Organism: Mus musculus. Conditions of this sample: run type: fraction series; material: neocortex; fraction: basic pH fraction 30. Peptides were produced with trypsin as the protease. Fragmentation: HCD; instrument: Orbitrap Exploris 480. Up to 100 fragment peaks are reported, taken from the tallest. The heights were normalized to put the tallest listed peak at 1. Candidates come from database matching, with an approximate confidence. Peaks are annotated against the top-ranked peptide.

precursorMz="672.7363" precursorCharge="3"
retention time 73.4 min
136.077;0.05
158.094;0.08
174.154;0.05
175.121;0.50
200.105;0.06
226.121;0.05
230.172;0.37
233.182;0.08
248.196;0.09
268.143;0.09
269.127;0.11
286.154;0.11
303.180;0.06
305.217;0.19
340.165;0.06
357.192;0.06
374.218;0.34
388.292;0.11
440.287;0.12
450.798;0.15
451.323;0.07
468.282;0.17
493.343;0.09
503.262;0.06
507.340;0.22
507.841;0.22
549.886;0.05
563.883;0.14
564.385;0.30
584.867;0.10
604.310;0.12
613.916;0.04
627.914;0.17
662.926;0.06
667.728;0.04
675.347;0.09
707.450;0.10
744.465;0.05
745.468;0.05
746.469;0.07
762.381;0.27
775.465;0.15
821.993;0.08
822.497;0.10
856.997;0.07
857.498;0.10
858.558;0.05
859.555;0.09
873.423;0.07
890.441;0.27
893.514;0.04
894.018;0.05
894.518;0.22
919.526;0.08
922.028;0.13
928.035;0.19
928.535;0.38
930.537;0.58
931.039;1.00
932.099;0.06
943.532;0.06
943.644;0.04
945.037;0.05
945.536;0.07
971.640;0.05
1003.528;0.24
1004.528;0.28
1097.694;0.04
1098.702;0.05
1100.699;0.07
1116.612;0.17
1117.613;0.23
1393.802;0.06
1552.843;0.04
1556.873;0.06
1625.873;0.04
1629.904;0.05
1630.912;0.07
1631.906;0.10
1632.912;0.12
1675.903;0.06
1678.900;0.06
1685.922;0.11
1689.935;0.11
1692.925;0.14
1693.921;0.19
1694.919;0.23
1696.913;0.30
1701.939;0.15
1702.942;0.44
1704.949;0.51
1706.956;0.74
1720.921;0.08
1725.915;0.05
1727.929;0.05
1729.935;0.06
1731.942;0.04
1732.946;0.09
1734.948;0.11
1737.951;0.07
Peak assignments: 175.121 (y1+); 303.180 (y2+); 374.218 (y3+); 503.262 (y4+); 604.310 (y5+); 675.347 (y6+); 762.381 (y7+); 890.441 (y8+); 1003.528 (y9+); 1116.612 (y10+); 468.282 (b1+); 450.798 (b2++); 507.340 (b3++); 563.883 (b4++); 627.914 (b5++); 821.993 (b9++); 158.094 (y1-NH3+); 286.154 (y2-NH3+); 357.192 (y3-NH3+); 873.423 (y8-NH3+); 440.287 (a1+); 136.077 (Y immonium); 305.217 (intact tag); 507.841 (b3++ isotope); 822.497 (b9++ isotope); 1004.528 (y9+ isotope); 1117.613 (y10+ isotope)
Call: (tmtpro)-YK(tmtpro)LLQSATEAQR
Probability: 99%
Modifications: a TMTpro tag on the N-terminus and a TMTpro tag on K2; Elemental formula: C77[13C]14H152N20[15N]4O26; Monoisotopic mass: 2015.1661 Da; Mass error: +10.4 ppm; Share of listed intensity explained: 32%; Backbone bonds with an ion: 11 of 11; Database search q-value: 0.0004; Protein match: BMP/retinoic acid-inducible neural-specific protein 1 (Brinp1, Q920P3); Protein positions: 342-353; Precursor neutral mass: 2015.187 Da; Order not shown by the fragments: none